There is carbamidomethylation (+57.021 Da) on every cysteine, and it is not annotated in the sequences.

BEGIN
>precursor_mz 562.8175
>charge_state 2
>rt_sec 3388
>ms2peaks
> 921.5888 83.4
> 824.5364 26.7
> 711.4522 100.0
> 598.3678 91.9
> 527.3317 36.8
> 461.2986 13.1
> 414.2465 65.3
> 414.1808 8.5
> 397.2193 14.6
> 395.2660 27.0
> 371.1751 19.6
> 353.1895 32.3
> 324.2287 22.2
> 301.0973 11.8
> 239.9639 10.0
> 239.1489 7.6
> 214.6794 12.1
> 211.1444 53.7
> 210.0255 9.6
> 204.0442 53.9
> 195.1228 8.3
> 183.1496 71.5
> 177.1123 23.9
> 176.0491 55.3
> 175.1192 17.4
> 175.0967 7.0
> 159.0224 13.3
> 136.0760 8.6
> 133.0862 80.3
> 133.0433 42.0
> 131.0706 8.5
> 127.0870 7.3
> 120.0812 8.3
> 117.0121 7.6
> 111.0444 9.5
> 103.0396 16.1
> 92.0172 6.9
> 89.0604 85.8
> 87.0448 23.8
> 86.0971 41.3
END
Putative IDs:
1) [Carbamyl]-CPLLAIPAAR: 90%
Mods: carbamylation on the N-terminus; Formula: C49H85N15O13S; Precursor mass error: +2.9 ppm; Order not shown by the fragments: P7-A9
Peak assignments: {"y7": 711.4522, "y6": 598.3678, "y9": 921.5888, "int PL-CO": 183.1496, "y4": 414.2465, "a1": 176.0491, "b1": 204.0442, "int PL": 211.1444, "imm(C(cam))": 133.0433, "imm(L/I)": 86.0971, "y5": 527.3317, "int PLLA": 395.2660, "y8": 824.5364, "int PLL": 324.2287, "y1": 175.1192, "y4-NH3": 397.2193, "y9^2+": 461.2986, "b2": 301.0973, "b3": 414.1808}

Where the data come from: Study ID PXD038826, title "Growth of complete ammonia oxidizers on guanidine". The sample under study is from Candidatus Nitrospira inopinata. The protease here was trypsin. The measurements used Q Exactive HF as the mass spectrometer and HCD for fragmentation.